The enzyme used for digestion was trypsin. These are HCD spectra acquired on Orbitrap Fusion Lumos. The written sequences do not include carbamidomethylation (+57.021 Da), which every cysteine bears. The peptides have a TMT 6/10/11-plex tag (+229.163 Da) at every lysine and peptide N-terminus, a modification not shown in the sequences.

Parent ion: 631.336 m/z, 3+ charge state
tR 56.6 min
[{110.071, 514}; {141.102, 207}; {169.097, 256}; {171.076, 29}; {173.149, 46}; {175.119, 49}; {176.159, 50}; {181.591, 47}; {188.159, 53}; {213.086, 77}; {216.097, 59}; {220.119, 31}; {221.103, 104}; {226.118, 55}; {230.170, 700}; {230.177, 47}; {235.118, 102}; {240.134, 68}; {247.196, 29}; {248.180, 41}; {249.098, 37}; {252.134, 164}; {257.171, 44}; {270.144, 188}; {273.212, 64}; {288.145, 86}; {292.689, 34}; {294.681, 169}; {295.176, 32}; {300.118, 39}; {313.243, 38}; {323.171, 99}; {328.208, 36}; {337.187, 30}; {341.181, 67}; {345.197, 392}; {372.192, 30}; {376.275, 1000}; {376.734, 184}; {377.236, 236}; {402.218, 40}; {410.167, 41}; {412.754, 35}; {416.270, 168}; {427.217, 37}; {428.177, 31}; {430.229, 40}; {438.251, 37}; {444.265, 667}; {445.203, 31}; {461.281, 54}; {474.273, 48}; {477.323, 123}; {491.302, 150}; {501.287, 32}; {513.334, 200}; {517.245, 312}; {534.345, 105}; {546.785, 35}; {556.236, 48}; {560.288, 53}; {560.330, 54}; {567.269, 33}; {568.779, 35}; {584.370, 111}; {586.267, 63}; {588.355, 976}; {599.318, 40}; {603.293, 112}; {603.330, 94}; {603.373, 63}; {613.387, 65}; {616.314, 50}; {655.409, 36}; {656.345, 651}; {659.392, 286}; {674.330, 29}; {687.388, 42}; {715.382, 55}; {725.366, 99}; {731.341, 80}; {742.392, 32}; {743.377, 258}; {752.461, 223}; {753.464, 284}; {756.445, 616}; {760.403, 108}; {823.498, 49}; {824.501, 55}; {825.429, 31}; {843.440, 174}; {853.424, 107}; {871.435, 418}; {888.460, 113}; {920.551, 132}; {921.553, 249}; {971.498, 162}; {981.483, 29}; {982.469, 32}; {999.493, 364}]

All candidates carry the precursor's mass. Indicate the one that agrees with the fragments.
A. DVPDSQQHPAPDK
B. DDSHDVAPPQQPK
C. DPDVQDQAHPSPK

Result: A, DVPDSQQHPAPDK. Matched ions (b and y): 13 for A, 2 for B and 3 for C.

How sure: 0.99
Fragment ions: 376.275 -> y1 +K, 491.302 -> y2 +D, 588.355 -> y3 +P, 294.681 -> y3^2+, 659.392 -> y4 +A, 756.445 -> y5 +P, 345.197 -> b1 +D, 444.265 -> b2 +V, 656.345 -> b4 +PD, 743.377 -> b5 +S, 871.435 -> b6 +Q, 999.493 -> b7 +Q, 568.779 -> b8^2+ +H, 474.273 -> y2-NH3, 438.251 -> y6-H2O^2+, 725.366 -> b5-H2O, 853.424 -> b6-H2O, 981.483 -> b7-H2O, 982.469 -> b7-NH3, 416.270 -> a2, 715.382 -> a5, 843.440 -> a6, 971.498 -> a7, 141.102 -> internal-PA-CO, 169.097 -> internal-PA, 213.086 -> internal-PD, 216.097 -> internal-SQ, 235.118 -> internal-HP, 300.118 -> internal-PDS, 428.177 -> internal-PDSQ, 556.236 -> internal-PDSQQ, 110.071 -> H immonium, 230.170 -> tag ion